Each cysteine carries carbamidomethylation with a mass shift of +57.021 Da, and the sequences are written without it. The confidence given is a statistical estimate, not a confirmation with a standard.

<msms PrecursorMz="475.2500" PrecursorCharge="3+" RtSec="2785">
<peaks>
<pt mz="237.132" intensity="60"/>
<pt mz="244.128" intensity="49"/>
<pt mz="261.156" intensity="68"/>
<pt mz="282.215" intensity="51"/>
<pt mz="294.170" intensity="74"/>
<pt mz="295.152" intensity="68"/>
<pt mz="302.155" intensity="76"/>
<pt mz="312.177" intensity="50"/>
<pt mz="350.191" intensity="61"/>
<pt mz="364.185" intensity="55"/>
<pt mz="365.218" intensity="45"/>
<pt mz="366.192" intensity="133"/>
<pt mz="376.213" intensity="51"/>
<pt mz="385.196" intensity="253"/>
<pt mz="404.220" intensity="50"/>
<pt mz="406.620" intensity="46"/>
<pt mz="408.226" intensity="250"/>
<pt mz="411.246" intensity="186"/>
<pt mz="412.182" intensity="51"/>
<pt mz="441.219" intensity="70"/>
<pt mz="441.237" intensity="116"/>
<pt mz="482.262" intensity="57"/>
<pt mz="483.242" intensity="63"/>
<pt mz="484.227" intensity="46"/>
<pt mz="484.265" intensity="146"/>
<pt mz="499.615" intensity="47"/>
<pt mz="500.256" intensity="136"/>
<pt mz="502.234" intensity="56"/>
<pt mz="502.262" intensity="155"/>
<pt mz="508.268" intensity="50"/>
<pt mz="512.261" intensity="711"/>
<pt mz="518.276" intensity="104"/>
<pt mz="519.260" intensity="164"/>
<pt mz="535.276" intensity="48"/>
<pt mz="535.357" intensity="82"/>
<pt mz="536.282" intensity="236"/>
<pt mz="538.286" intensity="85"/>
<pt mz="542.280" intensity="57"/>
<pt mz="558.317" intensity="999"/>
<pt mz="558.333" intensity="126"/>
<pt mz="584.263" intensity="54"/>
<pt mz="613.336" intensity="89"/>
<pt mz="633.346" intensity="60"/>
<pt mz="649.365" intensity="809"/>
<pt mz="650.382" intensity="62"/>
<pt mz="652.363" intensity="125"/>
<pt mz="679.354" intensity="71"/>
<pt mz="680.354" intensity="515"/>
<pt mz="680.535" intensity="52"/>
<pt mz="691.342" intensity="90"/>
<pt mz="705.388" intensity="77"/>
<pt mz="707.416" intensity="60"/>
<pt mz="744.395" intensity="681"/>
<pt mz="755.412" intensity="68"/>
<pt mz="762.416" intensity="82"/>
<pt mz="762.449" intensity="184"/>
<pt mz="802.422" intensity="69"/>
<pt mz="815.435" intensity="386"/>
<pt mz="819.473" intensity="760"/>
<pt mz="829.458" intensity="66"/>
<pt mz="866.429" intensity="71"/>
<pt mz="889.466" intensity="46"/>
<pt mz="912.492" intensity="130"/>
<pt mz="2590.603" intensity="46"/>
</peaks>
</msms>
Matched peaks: 312.177 [y2]; 411.246 [y3]; 558.317 [y4]; 744.395 [y5]; 815.435 [y6]; 408.226 [y6++]; 912.492 [y7]; 237.132 [b2]; 441.219 [b4]; 512.261 [b5]; 680.354 [b7]; 866.429 [b8]; 294.170 [y2-H2O]; 295.152 [y2-NH3]; 364.185 [y5-NH3++]; 366.192 [b3-H2O]; 484.265 [a5]
Interpretation: HVFGAPAWFVHR
Confidence: 99%
Calculated mass: 1422.7309 Da
Precursor error: -1.9 ppm
Matched intensity: 46%
Cleavages seen: 8 of 11
Observed mass: 1422.728 Da
Residues the ladder does not order: H1-V2, F3-G4, H11-R12

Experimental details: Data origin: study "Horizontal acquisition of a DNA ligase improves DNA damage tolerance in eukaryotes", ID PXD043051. organism=Adineta vaga. The sample: material: whole animal soluble protein extract. The digestion used trypsin. Acquisition instrument: timsTOF Pro.